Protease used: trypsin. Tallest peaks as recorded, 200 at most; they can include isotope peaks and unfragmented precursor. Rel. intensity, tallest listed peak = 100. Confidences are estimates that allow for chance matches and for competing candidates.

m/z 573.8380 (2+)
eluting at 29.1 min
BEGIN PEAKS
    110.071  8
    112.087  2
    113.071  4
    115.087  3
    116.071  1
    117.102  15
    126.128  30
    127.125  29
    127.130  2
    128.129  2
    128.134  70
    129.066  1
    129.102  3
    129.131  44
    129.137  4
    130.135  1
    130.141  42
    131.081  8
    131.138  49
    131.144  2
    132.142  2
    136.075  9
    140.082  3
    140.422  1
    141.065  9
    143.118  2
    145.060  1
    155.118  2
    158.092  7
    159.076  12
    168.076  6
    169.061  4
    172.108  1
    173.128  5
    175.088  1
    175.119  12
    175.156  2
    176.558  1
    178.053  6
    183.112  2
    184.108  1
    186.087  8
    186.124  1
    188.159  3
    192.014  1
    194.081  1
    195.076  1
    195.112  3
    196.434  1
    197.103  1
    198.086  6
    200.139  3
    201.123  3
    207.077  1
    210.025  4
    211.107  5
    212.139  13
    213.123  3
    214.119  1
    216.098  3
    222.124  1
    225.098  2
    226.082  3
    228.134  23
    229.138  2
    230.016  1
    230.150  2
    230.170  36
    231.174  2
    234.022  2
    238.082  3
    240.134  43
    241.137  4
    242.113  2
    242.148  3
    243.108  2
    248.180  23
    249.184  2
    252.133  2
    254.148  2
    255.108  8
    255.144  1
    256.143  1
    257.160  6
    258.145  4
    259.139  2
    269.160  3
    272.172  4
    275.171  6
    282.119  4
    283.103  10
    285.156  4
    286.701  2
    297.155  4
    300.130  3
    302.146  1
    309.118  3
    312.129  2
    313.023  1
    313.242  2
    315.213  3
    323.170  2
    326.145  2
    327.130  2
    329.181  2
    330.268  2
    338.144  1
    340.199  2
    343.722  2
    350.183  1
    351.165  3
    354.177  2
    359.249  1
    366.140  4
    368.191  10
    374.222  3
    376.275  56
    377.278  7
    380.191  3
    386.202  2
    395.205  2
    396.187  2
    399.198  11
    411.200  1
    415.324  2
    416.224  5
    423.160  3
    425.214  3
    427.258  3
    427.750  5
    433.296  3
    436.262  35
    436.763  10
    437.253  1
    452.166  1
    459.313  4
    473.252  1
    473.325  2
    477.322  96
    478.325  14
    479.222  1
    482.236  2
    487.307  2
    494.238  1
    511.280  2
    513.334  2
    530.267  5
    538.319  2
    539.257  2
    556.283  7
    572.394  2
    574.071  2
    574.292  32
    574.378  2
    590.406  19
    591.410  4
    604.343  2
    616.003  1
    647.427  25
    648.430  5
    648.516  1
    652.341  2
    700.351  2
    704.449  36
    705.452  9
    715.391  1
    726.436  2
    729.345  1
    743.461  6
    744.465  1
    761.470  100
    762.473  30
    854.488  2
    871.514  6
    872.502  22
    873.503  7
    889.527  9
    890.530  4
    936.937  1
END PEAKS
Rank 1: GTVQGGGLTK(tmt)
Estimated confidence: near certain, 99%
Not ruled out: none in contention
Molecular formula: C46[13C]4H88N13[15N]O16
Intensity explained: 71%
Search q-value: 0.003
Observed mass: 1145.661 Da
Assignments: 376.275 y1+, 477.322 y2+, 590.406 y3+, 647.427 y4+, 704.449 y5+, 761.470 y6+, 889.527 y7+, 159.076 b2+, 258.145 b3+, 386.202 b4+, 359.249 y1-NH3+, 459.313 y2-H2O+, 572.394 y3-H2O+, 343.722 y5-H2O++, 743.461 y6-H2O+, 871.514 y7-H2O+, 872.502 y7-NH3+, 436.262 y7-H2O++, 141.065 b2-H2O+, 240.134 b3-H2O+, 368.191 b4-H2O+, 425.214 b5-H2O+, 482.236 b6-H2O+, 539.257 b7-H2O+, 652.341 b8-H2O+, 230.150 a3+, 158.092 internal QG-CO, 173.128 internal TV-CO, 183.112 internal TV-H2O, 186.087 internal QG, 200.139 internal VQ-CO, 201.123 internal TV, 228.134 internal VQ, 243.108 internal QGG, 285.156 internal VQG, 300.130 internal QGGG, 329.181 internal TVQ, 230.170 whole tag, 126.128 reporter ion, 127.125 reporter ion, 127.130 reporter ion, 128.129 reporter ion, 128.134 reporter ion, 129.131 reporter ion, 129.137 reporter ion, 130.135 reporter ion, 130.141 reporter ion, 131.138 reporter ion, 131.144 reporter ion, 132.142 reporter ion 13C, 229.138 internal VQ 13C, 231.174 whole tag 13C, 241.137 b3-H2O+ 13C, 377.278 y1+ 13C, 436.763 y7-H2O++ 13C, 478.325 y2+ 13C, 591.410 y3+ 13C, 648.430 y4+ 13C, 705.452 y5+ 13C, 744.465 y6-H2O+ 13C, 762.473 y6+ 13C, 873.503 y7-NH3+ 13C, 890.530 y7+ 13C